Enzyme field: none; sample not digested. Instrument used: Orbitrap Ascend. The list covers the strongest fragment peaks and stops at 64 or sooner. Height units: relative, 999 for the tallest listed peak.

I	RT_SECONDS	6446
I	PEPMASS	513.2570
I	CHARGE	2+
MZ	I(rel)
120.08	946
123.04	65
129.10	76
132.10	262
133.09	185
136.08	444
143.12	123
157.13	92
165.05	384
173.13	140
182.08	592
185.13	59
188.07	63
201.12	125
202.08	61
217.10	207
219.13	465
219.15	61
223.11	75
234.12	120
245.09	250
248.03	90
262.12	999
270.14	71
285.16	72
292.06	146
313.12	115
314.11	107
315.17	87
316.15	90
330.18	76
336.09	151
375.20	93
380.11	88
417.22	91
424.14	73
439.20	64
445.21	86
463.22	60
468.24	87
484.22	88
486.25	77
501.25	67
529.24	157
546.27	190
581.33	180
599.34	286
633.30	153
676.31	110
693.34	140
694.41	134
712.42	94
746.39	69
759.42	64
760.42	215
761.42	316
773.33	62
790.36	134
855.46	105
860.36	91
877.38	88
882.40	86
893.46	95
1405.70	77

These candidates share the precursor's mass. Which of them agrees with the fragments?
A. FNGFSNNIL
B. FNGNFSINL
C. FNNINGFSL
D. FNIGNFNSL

Option: D; peptide: FNIGNFNSL. Per candidate, the matched b and y ions number 2 for A, 2 for B, 3 for C and 6 for D.

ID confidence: 0.99
Marked peaks: 120.08 = imm F; 132.10 = y1+; 201.12 = y2-H2O+; 202.08 = internal NS; 219.13 = y2+; 234.12 = a2+; 245.09 = b2-NH3+; 262.12 = b2+; 285.16 = internal NIG; 315.17 = y3-H2O+; 316.15 = y3-NH3+; 375.20 = b3+; 463.22 = y4-NH3+; 529.24 = b5-NH3+; 546.27 = b5+; 633.30 = y6-H2O+; 676.31 = b6-NH3+; 693.34 = b6+; 746.39 = y7-H2O+; 790.36 = b7-NH3+; 877.38 = b8-NH3+